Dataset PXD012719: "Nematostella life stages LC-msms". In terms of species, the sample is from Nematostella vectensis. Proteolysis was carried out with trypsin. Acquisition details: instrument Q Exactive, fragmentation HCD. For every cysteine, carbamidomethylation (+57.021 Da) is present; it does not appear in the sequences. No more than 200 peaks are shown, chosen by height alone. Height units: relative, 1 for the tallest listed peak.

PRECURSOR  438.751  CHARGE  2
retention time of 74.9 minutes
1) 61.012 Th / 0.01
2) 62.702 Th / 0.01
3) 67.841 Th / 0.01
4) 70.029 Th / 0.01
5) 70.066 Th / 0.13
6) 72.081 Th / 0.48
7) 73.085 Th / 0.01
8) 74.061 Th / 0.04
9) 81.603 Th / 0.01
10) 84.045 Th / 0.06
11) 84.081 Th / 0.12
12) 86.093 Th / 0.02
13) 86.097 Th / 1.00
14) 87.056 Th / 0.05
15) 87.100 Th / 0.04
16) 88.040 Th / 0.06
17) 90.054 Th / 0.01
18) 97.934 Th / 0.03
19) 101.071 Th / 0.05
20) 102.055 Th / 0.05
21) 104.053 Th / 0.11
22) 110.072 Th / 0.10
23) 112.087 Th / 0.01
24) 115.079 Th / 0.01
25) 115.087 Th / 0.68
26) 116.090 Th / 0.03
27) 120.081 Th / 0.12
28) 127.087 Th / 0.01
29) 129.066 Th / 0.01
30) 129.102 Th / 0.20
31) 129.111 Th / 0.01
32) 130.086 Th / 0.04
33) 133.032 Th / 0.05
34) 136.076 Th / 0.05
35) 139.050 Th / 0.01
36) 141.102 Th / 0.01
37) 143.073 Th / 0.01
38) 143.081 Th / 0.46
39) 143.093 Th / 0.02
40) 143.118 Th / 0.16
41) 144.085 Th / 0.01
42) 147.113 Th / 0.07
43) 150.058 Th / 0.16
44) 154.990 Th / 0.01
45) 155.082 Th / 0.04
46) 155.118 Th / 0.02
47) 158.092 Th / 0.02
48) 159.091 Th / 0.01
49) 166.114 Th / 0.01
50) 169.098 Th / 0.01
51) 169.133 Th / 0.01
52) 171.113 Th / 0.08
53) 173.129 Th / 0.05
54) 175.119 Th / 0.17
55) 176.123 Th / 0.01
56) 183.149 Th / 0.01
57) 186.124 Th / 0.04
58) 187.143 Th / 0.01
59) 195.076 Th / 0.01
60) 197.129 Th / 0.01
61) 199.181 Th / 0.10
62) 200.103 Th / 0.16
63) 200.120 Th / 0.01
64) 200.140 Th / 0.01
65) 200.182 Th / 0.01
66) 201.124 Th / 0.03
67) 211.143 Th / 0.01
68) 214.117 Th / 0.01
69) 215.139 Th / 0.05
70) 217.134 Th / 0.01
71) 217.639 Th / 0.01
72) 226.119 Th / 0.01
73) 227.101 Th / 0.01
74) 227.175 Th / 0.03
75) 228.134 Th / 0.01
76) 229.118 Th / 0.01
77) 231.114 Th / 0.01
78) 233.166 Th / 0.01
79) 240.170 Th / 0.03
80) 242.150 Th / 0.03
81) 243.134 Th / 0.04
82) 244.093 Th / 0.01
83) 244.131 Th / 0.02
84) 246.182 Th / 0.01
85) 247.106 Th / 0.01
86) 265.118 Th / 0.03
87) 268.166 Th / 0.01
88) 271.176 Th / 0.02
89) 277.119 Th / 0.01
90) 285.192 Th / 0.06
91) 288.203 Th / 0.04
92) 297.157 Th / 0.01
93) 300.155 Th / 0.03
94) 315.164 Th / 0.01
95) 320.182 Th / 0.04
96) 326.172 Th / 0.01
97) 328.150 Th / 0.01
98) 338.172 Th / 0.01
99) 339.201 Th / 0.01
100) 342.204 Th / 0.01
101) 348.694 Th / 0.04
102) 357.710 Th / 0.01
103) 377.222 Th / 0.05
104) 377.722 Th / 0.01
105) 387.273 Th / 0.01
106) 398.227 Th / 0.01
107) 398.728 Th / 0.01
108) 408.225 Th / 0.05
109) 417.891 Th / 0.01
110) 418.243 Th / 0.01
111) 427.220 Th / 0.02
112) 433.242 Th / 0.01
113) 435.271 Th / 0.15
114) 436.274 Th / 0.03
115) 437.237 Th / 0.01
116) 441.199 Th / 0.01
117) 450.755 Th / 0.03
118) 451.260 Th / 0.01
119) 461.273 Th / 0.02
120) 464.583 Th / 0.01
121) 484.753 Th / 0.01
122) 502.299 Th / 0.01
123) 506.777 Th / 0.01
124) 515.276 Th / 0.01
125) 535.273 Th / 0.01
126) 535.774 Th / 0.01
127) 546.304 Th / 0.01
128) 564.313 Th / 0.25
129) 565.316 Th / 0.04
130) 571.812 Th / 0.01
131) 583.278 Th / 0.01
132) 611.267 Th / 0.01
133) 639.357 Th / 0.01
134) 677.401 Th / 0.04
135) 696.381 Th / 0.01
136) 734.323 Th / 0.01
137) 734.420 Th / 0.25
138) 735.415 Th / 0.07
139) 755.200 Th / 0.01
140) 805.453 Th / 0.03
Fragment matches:
- y1, 175.12
- y2, 288.20
- y3, 435.27
- y4, 564.31
- y5, 677.40
- y5(2+), 339.20
- y6, 734.42
- y7, 805.45
- b2, 143.08
- b3, 200.10
- y1-NH3, 158.09
- y2-NH3, 271.18
- y3-NH3, 418.24
- y4-H2O, 546.30
- a2, 115.09
- int AG-CO, 101.07
- int AG, 129.07
- int GL-CO, 143.12
- int GL, 171.11
- int LE-CO, 215.14
- int AGL, 242.15
- int LE, 243.13
- int EF, 277.12
- int GLE, 300.16
- E-H2O immonium, 84.05
- L/I immonium, 86.10
- E immonium, 102.06
- R-NH3 immonium, 112.09
- F immonium, 120.08
- L/I immonium iso1, 87.10
- a2 iso1, 116.09
- b2 iso1, 144.09
- y1 iso1, 176.12
- y3 iso1, 436.27
- y4 iso1, 565.32
Likeliest peptide: AAGLEFIR
Assignment confidence: very strong, 99%
Modified residues: none | Elemental formula: C40H65N11O11 | Calculated mass: 875.4865 Da | Backbone bonds with an ion: 7 of 7 | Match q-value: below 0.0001 | Protein match: Uncharacterized protein (NEMVEDRAFT_v1g175458, A7SXZ2) | Species: Nematostella vectensis | Neutral mass: 875.487 Da